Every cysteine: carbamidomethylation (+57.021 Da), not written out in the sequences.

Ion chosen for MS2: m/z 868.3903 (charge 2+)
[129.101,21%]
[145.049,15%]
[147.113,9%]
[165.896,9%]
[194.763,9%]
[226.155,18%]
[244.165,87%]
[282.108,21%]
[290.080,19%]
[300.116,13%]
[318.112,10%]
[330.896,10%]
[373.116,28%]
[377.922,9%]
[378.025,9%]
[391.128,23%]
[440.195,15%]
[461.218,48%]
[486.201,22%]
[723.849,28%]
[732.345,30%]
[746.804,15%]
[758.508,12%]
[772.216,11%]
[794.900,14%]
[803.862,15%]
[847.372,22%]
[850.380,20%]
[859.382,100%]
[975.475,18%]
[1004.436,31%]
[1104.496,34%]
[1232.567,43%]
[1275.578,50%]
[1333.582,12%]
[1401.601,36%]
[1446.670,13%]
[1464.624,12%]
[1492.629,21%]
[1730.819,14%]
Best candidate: ECTIQEKDRDGCPK
Assignment confidence: 99%
Elemental formula: C68H114N22O27S2; Theoretical neutral mass: 1734.7665 Da; Precursor error: -0.3 ppm
Peaks accounted for:
[129.101,21%] y1-H2O
[145.049,15%] ?
[147.113,9%] y1
[165.896,9%] ?
[194.763,9%] ?
[226.155,18%] y2-H2O
[244.165,87%] y2
[282.108,21%] ?
[290.080,19%] b2
[300.116,13%] ?
[318.112,10%] ?
[330.896,10%] ?
[373.116,28%] b3-H2O
[377.922,9%] ?
[378.025,9%] ?
[391.128,23%] b3
[440.195,15%] ?
[461.218,48%] y4
[486.201,22%] b4-H2O
[723.849,28%] y12++
[732.345,30%] y6
[746.804,15%] b12++
[758.508,12%] ?
[772.216,11%] ?
[794.900,14%] ?
[803.862,15%] y13++
[847.372,22%] y7
[850.380,20%] ?
[859.382,100%] precursor-H2O++
[975.475,18%] y8
[1004.436,31%] b8
[1104.496,34%] y9
[1232.567,43%] y10
[1275.578,50%] b10
[1333.582,12%] ?
[1401.601,36%] ?
[1446.670,13%] ?
[1464.624,12%] a12
[1492.629,21%] b12
[1730.819,14%] ?

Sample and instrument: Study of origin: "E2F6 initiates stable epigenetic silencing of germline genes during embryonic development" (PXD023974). Taxon: Mus musculus. Acquired on Q Exactive Plus.